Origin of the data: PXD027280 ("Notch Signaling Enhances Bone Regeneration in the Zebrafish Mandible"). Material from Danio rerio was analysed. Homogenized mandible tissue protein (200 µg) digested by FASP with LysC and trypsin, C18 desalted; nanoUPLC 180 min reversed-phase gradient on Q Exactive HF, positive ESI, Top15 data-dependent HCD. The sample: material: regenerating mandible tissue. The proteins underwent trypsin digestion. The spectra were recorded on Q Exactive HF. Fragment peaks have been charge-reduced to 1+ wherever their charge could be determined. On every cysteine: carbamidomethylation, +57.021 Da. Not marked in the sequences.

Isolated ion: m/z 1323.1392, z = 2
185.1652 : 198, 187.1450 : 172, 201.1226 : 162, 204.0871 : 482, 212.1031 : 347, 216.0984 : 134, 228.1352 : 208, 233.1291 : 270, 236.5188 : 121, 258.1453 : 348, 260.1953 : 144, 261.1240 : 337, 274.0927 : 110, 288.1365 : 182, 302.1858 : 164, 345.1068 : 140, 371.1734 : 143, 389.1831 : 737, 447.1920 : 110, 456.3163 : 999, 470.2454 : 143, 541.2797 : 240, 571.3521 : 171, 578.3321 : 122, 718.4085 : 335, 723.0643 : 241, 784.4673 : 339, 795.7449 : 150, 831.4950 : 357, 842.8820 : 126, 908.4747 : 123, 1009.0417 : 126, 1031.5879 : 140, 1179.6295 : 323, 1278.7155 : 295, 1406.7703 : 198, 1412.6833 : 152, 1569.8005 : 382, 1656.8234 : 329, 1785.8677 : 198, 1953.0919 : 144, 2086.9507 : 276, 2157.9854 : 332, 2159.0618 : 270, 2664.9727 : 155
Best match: TVGMVAGDEESYEVFAEIFDPVIK - confident
Formula: C120H181N25O40S
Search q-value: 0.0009
Organism: Danio rerio
Precursor neutral mass: 2644.264 Da
Residues whose order the peaks leave open: T1-V2, G7-E9, E13-F15, A16-E17, P21-V22, I23-K24
Fragment assignments: [(201.1226, "b(2)"), (228.1352, "internal VAG"), (258.1453, "b(3)"), (260.1953, "y(2)"), (288.1365, "internal VGM"), (371.1734, "b(4)-H2O"), (389.1831, "b(4)"), (456.3163, "y(4)"), (470.2454, "b(5)-H2O"), (541.2797, "b(6)-H2O"), (571.3521, "y(5)"), (718.4085, "y(6)"), (831.4950, "y(7)"), (1031.5879, "y(9)"), (1406.7703, "y(12)"), (1569.8005, "y(13)"), (1656.8234, "y(14)"), (1785.8677, "y(15)"), (2086.9507, "y(18)"), (2157.9854, "y(19)")]